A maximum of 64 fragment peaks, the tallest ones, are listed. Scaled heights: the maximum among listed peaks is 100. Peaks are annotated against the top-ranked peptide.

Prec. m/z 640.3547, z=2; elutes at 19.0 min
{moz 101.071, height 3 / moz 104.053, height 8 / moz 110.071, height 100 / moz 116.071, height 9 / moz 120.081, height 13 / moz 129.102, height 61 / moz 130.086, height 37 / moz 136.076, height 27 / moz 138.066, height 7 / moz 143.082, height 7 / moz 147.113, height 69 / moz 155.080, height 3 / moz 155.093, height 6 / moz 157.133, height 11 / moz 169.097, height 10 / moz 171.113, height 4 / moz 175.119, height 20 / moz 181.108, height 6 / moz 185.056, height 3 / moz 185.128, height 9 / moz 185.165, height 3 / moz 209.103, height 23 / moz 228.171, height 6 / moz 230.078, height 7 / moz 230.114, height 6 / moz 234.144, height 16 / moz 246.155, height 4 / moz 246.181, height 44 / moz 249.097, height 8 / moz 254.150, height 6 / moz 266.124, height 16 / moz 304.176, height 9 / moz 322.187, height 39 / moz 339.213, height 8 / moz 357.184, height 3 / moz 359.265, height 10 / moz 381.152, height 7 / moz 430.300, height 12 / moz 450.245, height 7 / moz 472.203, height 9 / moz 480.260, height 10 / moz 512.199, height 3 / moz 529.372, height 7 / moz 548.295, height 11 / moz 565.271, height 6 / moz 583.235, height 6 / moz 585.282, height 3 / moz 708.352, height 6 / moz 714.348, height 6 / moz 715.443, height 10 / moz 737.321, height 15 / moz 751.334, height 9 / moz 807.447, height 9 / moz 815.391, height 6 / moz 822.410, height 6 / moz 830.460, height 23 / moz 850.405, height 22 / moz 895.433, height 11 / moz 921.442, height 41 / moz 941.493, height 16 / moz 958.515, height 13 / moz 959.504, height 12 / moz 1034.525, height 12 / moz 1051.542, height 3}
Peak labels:
147.113	y1
246.181	y2
359.265	y3
430.300	y4
529.372	y5
830.460	y8
958.515	y9
548.295	y10++
185.128	b2
322.187	b3
450.245	b4
565.271	b5
751.334	b7
850.405	b8
921.442	b9
1034.525	b10
129.102	y1-H2O
130.086	y1-NH3
228.171	y2-H2O
941.493	y9-NH3
304.176	b3-H2O
157.133	a2
822.410	a8
171.113	internal VA
181.108	internal AH-CO
209.103	internal AH
266.124	internal HQ
381.152	internal HQD
101.071	imm(Q)
110.071	imm(H)
Candidates, best first:
- LAHQDGEVAIVK 99%
Theoretical neutral mass: 1278.6932 Da
Error: +1.3 ppm
Intensity explained: 69%
Cleavages seen: 9 of 11
Neutral mass: 1278.695 Da
Stretches of unproven order: L1-A2, G6-E7

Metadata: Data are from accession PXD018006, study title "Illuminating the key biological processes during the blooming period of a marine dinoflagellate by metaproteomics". Species sampled: Prorocentrum donghaiense. Trypsin digestion, Strata-X C18 desalting, high-pH reversed-phase fractionation into 10 fractions, each analysed twice by nano-LC-MS/MS on a Q Exactive HF, data-dependent top-30 acquisition, label-free. Digest: trypsin. Fragmentation was carried out by HCD, with Q Exactive HF as the instrument.